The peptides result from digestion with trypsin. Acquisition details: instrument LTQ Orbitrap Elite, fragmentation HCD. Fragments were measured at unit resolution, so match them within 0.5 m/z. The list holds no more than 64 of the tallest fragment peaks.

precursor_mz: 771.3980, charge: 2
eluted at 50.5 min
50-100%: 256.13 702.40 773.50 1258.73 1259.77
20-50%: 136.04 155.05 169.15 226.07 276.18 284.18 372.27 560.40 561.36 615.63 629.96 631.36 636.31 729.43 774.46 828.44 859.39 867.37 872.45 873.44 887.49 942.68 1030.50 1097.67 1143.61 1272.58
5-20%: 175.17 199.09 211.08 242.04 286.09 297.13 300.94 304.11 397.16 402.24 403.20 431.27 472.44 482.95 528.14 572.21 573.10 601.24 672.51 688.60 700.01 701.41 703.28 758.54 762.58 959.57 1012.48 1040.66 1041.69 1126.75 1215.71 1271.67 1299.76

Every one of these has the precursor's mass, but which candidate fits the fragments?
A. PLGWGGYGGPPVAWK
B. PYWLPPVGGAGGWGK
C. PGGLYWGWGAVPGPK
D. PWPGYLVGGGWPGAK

D: PWPGYLVGGGWPGAK.

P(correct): 99%
Fragment matches: 136.04: imm(Y); 256.13: a2; 284.18: b2; 372.27: y4; 601.24: b5; 629.96: y13²⁺; 672.51: y7; 729.43: y8; 762.58: precursor-H2O²⁺; 828.44: y9; 1258.73: y13; 1259.77: y13+i